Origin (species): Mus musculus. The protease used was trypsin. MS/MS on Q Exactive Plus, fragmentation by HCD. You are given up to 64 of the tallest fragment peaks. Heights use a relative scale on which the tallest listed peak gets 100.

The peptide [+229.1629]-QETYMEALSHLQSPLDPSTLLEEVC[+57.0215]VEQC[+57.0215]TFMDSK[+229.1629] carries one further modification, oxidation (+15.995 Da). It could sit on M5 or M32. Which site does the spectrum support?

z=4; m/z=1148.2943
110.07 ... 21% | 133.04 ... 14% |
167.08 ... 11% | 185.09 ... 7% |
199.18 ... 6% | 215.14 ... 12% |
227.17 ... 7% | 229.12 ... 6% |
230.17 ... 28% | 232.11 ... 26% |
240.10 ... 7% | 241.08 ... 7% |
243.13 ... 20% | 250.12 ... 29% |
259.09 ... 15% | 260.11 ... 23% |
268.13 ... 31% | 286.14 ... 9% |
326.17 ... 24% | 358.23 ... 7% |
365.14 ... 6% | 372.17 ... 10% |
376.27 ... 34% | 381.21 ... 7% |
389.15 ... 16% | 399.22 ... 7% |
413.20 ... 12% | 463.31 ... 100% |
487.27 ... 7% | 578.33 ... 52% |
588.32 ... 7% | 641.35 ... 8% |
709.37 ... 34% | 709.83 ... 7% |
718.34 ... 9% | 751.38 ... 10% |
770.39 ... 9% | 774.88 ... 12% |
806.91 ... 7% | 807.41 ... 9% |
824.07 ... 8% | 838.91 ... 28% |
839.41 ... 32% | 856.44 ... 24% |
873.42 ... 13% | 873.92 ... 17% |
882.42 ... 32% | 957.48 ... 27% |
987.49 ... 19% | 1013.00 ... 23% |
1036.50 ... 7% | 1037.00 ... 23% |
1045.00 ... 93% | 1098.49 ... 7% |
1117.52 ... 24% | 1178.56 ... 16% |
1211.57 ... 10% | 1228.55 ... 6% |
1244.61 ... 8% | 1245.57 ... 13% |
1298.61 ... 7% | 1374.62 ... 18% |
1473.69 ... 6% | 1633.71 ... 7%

Assigned site M5: [+229.1629]-QETYM[+15.9949]EALSHLQSPLDPSTLLEEVC[+57.0215]VEQC[+57.0215]TFMDSK[+229.1629]. The ion evidence from y4 at 709.37, b12^2+ at 838.91 and b16^2+ at 1045.00 matches a modified M5 and not a modification on M32.

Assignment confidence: high
Identified fragments:
mz,ion
376.27,y1
463.31,y2
578.33,y3
709.37,y4
856.44,y5
957.48,y6
1117.52,y7
1245.57,y8
1374.62,y9
1473.69,y10
1633.71,y11
358.23,b1
487.27,b2
588.32,b3
751.38,b4
1098.49,b7
1211.57,b8
1298.61,b9
718.34,b10^2+
774.88,b11^2+
838.91,b12^2+
882.42,b13^2+
987.49,b15^2+
1045.00,b16^2+
839.41,y5-NH3
1228.55,y8-NH3
873.42,b13-H2O^2+
873.92,b13-NH3^2+
1036.50,b16-NH3^2+
1178.56,b19-H2O^2+
167.08,internal SP-H2O
185.09,internal SP
199.18,internal LL-CO
215.14,internal TL
227.17,internal LL
229.12,internal LD
232.11,internal VC[+57.0215]-CO
241.08,internal EE-H2O
243.13,internal LE
259.09,internal EE
260.11,internal VC[+57.0215]
268.13,internal PST-H2O
286.14,internal PST
326.17,internal PLD
372.17,internal LEE
389.15,internal EVC[+57.0215]
399.22,internal PSTL
413.20,internal SPLD
641.35,internal PSTLLE
110.07,H immonium
133.04,C(cam) immonium
230.17,cleaved tag